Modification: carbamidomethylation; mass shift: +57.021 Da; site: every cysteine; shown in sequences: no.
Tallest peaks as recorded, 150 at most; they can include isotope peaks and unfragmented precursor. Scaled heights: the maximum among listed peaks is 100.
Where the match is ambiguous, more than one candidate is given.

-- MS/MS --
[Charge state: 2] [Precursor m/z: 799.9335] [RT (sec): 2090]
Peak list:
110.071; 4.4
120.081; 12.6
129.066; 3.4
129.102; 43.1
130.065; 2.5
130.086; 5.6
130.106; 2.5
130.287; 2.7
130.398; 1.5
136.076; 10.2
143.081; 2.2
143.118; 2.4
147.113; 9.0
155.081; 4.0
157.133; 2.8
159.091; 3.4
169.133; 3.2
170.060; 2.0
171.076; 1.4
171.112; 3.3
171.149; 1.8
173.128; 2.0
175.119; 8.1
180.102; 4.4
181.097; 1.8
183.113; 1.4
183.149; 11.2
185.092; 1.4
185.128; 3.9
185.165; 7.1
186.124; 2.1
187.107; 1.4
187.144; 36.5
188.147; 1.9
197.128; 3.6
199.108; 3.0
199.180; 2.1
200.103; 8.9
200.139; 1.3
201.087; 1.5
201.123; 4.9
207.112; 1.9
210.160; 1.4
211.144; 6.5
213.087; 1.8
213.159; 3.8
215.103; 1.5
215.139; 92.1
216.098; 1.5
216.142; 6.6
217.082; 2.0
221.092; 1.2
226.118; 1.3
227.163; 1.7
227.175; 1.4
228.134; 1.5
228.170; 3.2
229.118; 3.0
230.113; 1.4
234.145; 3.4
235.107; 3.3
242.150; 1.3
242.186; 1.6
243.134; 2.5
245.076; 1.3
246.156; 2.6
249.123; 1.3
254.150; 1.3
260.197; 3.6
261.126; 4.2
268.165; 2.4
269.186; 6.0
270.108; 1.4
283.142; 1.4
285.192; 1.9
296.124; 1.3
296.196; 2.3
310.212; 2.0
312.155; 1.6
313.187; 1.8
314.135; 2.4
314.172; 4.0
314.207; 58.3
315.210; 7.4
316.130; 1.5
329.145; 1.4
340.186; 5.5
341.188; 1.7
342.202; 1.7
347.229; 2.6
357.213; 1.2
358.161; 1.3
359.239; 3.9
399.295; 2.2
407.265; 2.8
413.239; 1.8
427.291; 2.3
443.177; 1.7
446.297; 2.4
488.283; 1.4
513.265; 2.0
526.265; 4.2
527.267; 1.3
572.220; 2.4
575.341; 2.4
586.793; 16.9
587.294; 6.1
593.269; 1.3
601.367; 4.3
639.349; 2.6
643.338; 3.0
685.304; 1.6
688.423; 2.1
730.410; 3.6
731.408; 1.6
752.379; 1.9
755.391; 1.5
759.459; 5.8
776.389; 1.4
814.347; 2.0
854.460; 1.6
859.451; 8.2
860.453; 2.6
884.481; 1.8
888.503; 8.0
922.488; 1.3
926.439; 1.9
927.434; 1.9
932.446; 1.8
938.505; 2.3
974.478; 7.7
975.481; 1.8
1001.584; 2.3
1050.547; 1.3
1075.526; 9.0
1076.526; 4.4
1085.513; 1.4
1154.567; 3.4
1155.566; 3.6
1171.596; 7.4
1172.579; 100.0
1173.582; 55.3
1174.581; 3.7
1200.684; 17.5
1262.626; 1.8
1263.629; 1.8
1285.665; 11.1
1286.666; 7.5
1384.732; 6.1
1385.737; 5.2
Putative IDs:
1. TLVIPTN(deam)EELEIAR (secure, 99%)
PTMs: deamidation on N7
Monoisotopic mass: 1597.8563 Da
Precursor error: -2.4 ppm
Bonds covered: 12 of 13
Source protein: Acetate kinase (ackA, O52594)
Residues: 377-390
Observed mass: 1597.852 Da
Residues the ladder does not order: T1-L2
Ions assigned:
175.119 y1
246.156 y2
359.239 y3
488.283 y4
601.367 y5
730.410 y6
859.451 y7
974.478 y8
1075.526 y9
1172.579 y10
586.793 y10²⁺
1285.665 y11
643.338 y11²⁺
1384.732 y12
215.139 b2
314.207 b3
427.291 b4
1154.567 y10-H2O
197.128 b2-H2O
296.196 b3-H2O
187.144 a2
399.295 a4
157.133 internal IA-CO
171.112 internal PT-CO
181.097 internal PT-H2O
183.149 internal IP-CO
185.128 internal IA
185.165 internal LV-CO
199.108 internal PT
211.144 internal IP
213.159 internal LV
217.082 internal TN(deam)
243.134 internal EL
245.076 internal N(deam)E
296.124 internal PTN(deam)-H2O
310.212 internal VIP
314.135 internal PTN(deam)
314.172 internal EIA
443.177 internal PTN(deam)E
572.220 internal PTN(deam)EE
685.304 internal PTN(deam)EEL
188.147 a2 isotope
216.142 b2 isotope
315.210 b3 isotope
587.294 y10²⁺ isotope
731.408 y6 isotope
860.453 y7 isotope
975.481 y8 isotope
1076.526 y9 isotope
1155.566 y10-H2O isotope
1173.582 y10 isotope
1174.581 y10 2nd isotope
1286.666 y11 isotope
1385.737 y12 isotope

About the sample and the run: Conditions of this sample: organism: SEM1b microbial consortium (Ruminiclostridium thermocellum, Coprothermobacter proteolyticus, Methanothermobacter thermautotrophicus and others); material: cells from culture; medium: spruce cellulose medium; time: 13 h. Proteolysis was carried out with trypsin. Acquisition: HCD on Q Exactive.